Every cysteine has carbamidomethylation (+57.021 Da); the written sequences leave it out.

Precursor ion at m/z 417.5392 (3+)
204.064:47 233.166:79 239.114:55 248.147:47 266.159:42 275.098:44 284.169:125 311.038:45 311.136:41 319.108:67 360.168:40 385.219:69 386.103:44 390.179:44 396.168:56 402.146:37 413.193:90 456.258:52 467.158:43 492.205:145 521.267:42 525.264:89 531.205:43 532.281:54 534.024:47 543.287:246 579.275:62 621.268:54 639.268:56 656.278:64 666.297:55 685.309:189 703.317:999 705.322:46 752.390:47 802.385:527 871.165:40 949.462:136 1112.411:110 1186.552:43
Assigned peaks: 284.169: y2 +HK; 385.219: y3 +T; 456.258: y4 +A; 543.287: y5 +S; 703.317: y6 +C; 802.385: y7 +V; 949.462: y8 +F; 266.159: y2-18; 685.309: y6-18; 239.114: internal TH; 319.108: internal CSA
First choice: GMIFVCSATHK (confidence 0.99)
PTMs: only the fixed ones
Molecular formula: C54H87N15O15S2
Monoisotopic mass: 1249.5947 Da
Precursor error: +0.8 ppm
Matched intensity: 60%
Protein's organism: Mus musculus
Precursor neutral mass: 1249.596 Da

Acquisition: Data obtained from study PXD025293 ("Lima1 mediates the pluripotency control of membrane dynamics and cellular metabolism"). The sample was prepared from Mus musculus. Experimental condition: treatment: proximity-dependent biotinylation of Lima1 interactors; extract: anti-biotin antibody enrichment of biotinylated peptides. Enzymatic digestion was performed using trypsin. Which instrument? timsTOF Pro. Charge deconvolution was applied to those fragments whose charge was readable.